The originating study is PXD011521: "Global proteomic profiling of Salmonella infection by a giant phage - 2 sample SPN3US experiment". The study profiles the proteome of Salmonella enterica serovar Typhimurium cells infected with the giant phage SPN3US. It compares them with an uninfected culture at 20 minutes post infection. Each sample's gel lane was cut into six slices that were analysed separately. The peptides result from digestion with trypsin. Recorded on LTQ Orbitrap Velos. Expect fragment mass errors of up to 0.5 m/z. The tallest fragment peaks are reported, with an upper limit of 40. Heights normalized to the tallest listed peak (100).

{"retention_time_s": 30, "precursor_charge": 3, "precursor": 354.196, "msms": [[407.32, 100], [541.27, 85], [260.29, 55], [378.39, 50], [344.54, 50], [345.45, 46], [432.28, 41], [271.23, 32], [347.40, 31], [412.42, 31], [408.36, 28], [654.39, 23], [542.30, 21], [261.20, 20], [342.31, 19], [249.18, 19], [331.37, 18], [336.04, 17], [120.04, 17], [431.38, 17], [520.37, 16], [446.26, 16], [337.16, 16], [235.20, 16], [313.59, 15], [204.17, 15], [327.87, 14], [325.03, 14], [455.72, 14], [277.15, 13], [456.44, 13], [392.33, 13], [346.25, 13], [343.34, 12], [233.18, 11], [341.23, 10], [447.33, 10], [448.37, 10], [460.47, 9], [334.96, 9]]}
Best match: [-17.0265]-QFNPALFIK
Reliability: highly likely
Could also be: none found
Modified residues: cyclisation to pyroglutamate on the N-terminus
Elemental formula: C53H77N11O12
Calculated monoisotopic mass: 1059.5753 Da
Intensity explained: 48%
Precursor neutral mass: 1059.566 Da
Residues the ladder does not order: Q1-N3, P4-A5, I8-K9
Ion assignments: 407.32 is y3+, 541.27 is b5+, 260.29 is y2+, 344.54 is y6++, 271.23 is b5++, 408.36 is y3+ 13C, 654.39 is b6+, 542.30 is b5+ 13C, 120.04 is imm(F), 520.37 is y4+, 204.17 is y3++, 327.87 is b6++, 392.33 is b7-H2O++